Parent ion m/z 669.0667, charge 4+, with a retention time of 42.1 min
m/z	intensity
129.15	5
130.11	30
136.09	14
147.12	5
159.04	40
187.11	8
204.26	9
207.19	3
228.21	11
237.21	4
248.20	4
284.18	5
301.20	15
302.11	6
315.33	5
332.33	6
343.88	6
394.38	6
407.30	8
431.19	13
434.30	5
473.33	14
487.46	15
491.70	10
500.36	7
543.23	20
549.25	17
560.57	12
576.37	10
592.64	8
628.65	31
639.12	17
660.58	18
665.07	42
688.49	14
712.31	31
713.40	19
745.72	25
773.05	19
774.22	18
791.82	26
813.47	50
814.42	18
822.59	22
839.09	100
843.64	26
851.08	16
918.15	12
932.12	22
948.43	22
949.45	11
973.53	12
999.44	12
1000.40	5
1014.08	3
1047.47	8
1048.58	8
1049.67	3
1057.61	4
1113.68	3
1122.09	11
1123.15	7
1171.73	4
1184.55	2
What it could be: {"YHNRDTWFQLQHVDADSEVQGK": "99%"}
Error: +0.3 ppm | Share of listed intensity explained: 40% | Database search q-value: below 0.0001 | Protein: Ras GTPase-activating protein 3 (Rasa3, Q60790) | Neutral mass: 2672.238 Da | Order taken from the database: Y1-H2, N3-D5, F8-Q11, D14-D16
Fragment assignments:
129.15	5	y1-H2O
130.11	30	y1-NH3
136.09	14	imm. Y
147.12	5	y1
159.04	40	imm. W
187.11	8	y2-NH3
204.26	9	y2
207.19	3	?
228.21	11	?
237.21	4	?
248.20	4	?
284.18	5	?
301.20	15	b2
302.11	6	?
315.33	5	?
332.33	6	y3
343.88	6	b5²⁺
394.38	6	b6²⁺
407.30	8	?
431.19	13	y4
434.30	5	?
473.33	14	?
487.46	15	b7²⁺
491.70	10	?
500.36	7	?
543.23	20	?
549.25	17	?
560.57	12	?
576.37	10	?
592.64	8	y11²⁺
628.65	31	?
639.12	17	?
660.58	18	?
665.07	42	?
688.49	14	?
712.31	31	?
713.40	19	?
745.72	25	b11²⁺
773.05	19	?
774.22	18	?
791.82	26	y20³⁺
813.47	50	b12²⁺
814.42	18	?
822.59	22	?
839.09	100	?
843.64	26	?
851.08	16	y15²⁺
918.15	12	?
932.12	22	?
948.43	22	y9
949.45	11	y9 isotope
973.53	12	b7
999.44	12	?
1000.40	5	?
1014.08	3	b16²⁺
1047.47	8	y10
1048.58	8	b17-H2O²⁺
1049.67	3	?
1057.61	4	b17²⁺
1113.68	3	?
1122.09	11	b18²⁺
1123.15	7	?
1171.73	4	b19²⁺
1184.55	2	y11

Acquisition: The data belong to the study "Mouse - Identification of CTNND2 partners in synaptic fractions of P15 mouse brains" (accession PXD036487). The sample was sourced from Mus musculus. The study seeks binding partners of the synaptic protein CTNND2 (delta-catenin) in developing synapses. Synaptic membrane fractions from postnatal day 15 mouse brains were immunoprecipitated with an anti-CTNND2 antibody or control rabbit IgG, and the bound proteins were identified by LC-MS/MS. Sample details: strain: Swiss; material: brain synaptic membrane fraction; time: postnatal day 15. Digestion enzyme: trypsin. Acquired on Orbitrap Fusion with HCD. Low-resolution MS/MS; allow 0.5 m/z on fragment masses.